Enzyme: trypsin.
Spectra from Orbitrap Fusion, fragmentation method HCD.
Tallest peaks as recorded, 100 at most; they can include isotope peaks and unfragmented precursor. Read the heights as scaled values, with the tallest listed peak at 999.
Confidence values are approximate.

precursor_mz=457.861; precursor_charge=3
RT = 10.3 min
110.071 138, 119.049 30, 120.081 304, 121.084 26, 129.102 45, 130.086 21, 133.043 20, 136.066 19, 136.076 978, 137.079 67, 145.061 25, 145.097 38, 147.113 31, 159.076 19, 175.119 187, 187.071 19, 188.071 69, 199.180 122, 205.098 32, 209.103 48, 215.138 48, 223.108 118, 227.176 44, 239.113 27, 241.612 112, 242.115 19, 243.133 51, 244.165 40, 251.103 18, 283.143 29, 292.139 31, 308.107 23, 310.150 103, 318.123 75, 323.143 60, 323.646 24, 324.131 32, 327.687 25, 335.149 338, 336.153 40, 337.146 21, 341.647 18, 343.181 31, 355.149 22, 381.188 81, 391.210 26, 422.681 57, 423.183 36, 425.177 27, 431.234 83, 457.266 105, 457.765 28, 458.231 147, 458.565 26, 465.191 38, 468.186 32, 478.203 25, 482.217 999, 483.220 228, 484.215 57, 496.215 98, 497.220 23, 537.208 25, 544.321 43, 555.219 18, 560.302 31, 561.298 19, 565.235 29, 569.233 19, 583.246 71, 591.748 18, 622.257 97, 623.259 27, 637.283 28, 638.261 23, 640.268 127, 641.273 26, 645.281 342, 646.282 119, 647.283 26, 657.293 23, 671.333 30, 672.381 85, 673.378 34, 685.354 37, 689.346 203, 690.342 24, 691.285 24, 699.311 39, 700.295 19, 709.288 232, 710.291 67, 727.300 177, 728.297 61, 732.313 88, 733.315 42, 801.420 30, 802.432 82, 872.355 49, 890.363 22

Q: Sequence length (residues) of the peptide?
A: A total of 12 residues.

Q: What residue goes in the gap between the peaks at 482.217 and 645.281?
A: Spacing 163.064 -> tyrosine (Y), residue mass 163.063.

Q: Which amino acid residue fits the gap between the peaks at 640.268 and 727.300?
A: Gap of 87.032 observed, consistent with residue mass 87.032 for serine (S).

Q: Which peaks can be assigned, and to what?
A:
imm(H) 110.071
imm(F) 120.081
imm(F) iso1 121.084
imm(C(cam)) 133.043
imm(Y) 136.076
imm(Y) iso1 137.079
int SG 145.061
a2 145.097
int AD-CO 159.076
y1 175.119
int AD 187.071
int HA 209.103
int SY-CO 223.108
int TH 239.113
y3^2 241.612
y3^2 iso1 242.115
int SY 251.103
b3-H2O 292.139
int FC(+57.02) 308.107
b3 310.150
y2-NH3 318.123
y4^2 323.143
y4^2 iso1 323.646
int HAD 324.131
y2 335.149
y2 iso1 336.153
b8-H2O^2 355.149
b4 381.188
int THAD 425.177
y3-NH3 465.191
b5-H2O 478.203
y3 482.217
y3 iso1 483.220
b5 496.215
b5 iso1 497.220
b6-H2O 565.235
b6 583.246
b7-H2O 622.257
b7-H2O iso1 623.259
b7 640.268
b7 iso1 641.273
y4 645.281
y4 iso1 646.282
y4 iso2 647.283
b8-H2O 709.288
b8-H2O iso1 710.291
b8 727.300
b8 iso1 728.297
y5 732.313
y5 iso1 733.315
b9-H2O 872.355
b9 890.363

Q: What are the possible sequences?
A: ATHADSGSYFC(+57.02)R
How sure: very high

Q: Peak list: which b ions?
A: b3, b4, b5, b6, b7, b8 and b9.

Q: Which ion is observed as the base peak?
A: The identity of the m/z 482.217 peak is y3: the last 3 residues (FCR), charge 1+.

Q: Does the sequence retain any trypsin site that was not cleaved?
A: Missed cleavages: none.